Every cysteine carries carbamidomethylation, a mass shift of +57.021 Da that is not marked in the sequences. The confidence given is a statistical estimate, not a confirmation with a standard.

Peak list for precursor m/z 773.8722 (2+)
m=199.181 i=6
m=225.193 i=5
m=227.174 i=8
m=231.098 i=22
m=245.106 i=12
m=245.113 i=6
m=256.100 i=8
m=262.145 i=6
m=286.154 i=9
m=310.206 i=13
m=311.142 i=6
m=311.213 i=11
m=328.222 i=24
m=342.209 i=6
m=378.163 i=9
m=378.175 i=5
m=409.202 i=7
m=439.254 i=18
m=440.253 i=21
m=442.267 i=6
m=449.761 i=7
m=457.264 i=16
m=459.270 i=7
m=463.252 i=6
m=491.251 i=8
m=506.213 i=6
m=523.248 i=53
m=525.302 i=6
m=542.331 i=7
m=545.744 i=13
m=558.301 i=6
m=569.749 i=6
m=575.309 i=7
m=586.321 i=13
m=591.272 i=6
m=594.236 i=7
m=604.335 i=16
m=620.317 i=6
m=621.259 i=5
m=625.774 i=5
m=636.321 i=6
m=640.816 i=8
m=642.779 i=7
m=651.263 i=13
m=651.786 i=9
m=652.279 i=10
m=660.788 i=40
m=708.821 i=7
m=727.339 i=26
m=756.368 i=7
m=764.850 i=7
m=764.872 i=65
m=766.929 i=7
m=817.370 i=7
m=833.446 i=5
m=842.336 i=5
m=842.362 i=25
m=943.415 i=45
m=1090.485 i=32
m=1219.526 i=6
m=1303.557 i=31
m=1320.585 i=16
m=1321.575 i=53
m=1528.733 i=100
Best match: LLTEFTDGFNFDK
Match probability: 99%
Other candidates: -
PTMs: none
Theoretical neutral mass: 1545.7351 Da
Error: -3.4 ppm
Bond coverage: 8 of 12
Taxon: Saccharomyces cerevisiae
Residues the ladder does not order: G8-F9, F11-K13
Labelled peaks: 199.181 (a2), 227.174 (b2), 231.098 (internal TE), 245.113 (y2-NH3), 328.222 (b3), 378.163 (internal TEF), 409.202 (y3), 439.254 (b4-H2O), 457.264 (b4), 491.251 (internal LTEF), 523.248 (y4), 545.744 (y9²⁺), 586.321 (b5-H2O), 604.335 (b5), 651.786 (y11-H2O²⁺), 652.279 (y11-NH3²⁺), 660.788 (y11²⁺), 708.821 (y12-NH3²⁺), 727.339 (y6), 764.872 (precursor-H2O²⁺), 842.362 (y7), 943.415 (y8), 1090.485 (y9), 1219.526 (y10), 1303.557 (y11-NH3), 1320.585 (y11)

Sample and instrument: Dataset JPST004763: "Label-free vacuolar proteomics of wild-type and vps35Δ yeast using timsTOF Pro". The specimen is from Saccharomyces cerevisiae. Recorded for this sample: strain: BY4741; material: isolated vacuoles; genotype: vps35 deletion; time: stationary phase. Digestion of the proteins employed trypsin. The mass spectrometer used for acquisition was timsTOF Pro.